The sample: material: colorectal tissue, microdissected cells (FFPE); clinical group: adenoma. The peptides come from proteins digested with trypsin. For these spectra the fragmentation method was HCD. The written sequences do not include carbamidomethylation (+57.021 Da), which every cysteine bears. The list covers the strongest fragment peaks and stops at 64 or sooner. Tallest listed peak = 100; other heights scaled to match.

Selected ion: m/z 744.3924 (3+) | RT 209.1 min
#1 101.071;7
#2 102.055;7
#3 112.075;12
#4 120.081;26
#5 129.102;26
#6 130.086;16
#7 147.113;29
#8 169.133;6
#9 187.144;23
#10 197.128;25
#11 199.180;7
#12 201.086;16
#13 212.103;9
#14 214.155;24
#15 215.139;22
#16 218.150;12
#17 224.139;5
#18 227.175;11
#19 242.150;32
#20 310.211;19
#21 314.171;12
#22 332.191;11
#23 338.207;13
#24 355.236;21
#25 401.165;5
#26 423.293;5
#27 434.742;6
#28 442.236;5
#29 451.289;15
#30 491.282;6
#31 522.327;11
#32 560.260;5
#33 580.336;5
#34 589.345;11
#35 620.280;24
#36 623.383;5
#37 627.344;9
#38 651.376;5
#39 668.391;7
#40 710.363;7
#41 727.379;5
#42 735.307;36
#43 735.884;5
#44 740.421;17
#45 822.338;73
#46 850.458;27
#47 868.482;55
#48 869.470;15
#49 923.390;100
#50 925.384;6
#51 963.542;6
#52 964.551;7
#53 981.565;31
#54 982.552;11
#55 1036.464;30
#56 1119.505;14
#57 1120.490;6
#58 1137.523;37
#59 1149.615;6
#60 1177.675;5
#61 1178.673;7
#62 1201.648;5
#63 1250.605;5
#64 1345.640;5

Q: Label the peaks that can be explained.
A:
147.113  y1+
218.150  y2+
332.191  y3+
620.280  y5+
735.307  y6+
822.338  y7+
923.390  y8+
1036.464  y9+
1137.523  y10+
1250.605  y11+
242.150  b2+
355.236  b3+
668.391  b6+
868.482  b8+
981.565  b9+
129.102  y1-H2O+
130.086  y1-NH3+
1119.505  y10-H2O+
1120.490  y10-NH3+
560.260  y10-H2O++
224.139  b2-H2O+
338.207  b3-NH3+
451.289  b4-NH3+
522.327  b5-NH3+
651.376  b6-NH3+
850.458  b8-H2O+
963.542  b9-H2O+
964.551  b9-NH3+
1177.675  b11-H2O+
1178.673  b11-NH3+
101.071  a1+
214.155  a2+
187.144  internal-LT-CO
197.128  internal-LT-H2O
199.180  internal-LL-CO
201.086  internal-AE
215.139  internal-LT
227.175  internal-LL
314.171  internal-LAE
401.165  internal-AEAE
102.055  imm(E)

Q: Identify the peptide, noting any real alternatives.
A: QLLLAEAELLTLTSDCQNAK
Assignment confidence: secure, 99%
Could also be: none in contention

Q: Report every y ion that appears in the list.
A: y1, y2, y3, y5, y6, y7, y8, y9, y10 and y11.

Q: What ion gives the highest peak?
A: m/z 923.390 = y8+; the last 8 residues (TSDCQNAK), charge 1+.